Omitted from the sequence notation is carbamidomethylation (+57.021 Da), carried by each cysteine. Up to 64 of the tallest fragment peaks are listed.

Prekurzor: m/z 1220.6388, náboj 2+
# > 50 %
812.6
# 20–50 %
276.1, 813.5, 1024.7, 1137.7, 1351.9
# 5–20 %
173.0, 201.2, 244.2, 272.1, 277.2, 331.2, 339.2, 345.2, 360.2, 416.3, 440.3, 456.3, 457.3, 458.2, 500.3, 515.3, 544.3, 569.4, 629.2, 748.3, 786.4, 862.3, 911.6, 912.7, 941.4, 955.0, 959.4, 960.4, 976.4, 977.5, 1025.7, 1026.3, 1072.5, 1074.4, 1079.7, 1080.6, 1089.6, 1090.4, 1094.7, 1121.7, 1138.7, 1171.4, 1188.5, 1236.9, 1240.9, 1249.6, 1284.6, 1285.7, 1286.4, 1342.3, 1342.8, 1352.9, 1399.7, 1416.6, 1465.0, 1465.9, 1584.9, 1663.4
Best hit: IDCETENNLDVILVPTVGITPK (confident)
Modifications: only the fixed ones
Chemical formula: C106H178N26O37S
Precursor error: +2.6 ppm
Explained intensity: 60%
From protein: 5-formyltetrahydrofolate cyclo-ligase (Nmar_1118, A9A4N6)
Residues: 108-129
Protein's organism: Nitrosopumilus maritimus
Measured neutral mass: 2439.263 Da
Order not fixed by the main ion series: I1-E6, P15-V17, G18-I19, P21-K22
Peak labels:
| m/z | ion |
|---|---|
| 201.2 | a2 |
| 244.2 | y2 |
| 345.2 | y3 |
| 440.3 | y4-H2O |
| 500.3 | b4-H2O |
| 515.3 | y5 |
| 569.4 | y11++ |
| 748.3 | b6 |
| 812.6 | y8 |
| 813.5 | y8 isotope |
| 862.3 | b7 |
| 911.6 | y9 |
| 959.4 | b8-NH3 |
| 960.4 | b8-NH3 isotope |
| 976.4 | b8 |
| 977.5 | b8 isotope |
| 1024.7 | y10 |
| 1025.7 | y10 isotope |
| 1072.5 | b9-NH3 |
| 1089.6 | b9 |
| 1090.4 | b9 isotope |
| 1137.7 | y11 |
| 1138.7 | y11 isotope |
| 1236.9 | y12 |
| 1351.9 | y13 |
| 1352.9 | y13 isotope |
| 1399.7 | b12-NH3 |
| 1416.6 | b12 |
| 1465.0 | y14 |

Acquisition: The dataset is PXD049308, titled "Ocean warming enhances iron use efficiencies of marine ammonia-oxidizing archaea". This sample is of Nitrosopumilus maritimus SCM1 origin. Sample conditions: strain: SCM1; material: whole cells; medium: trace metal clean medium with 1 mM ammonia. Digestion was done with trypsin. Instrument for these spectra: Orbitrap Fusion. Fragment m/z values are accurate only to about 0.5.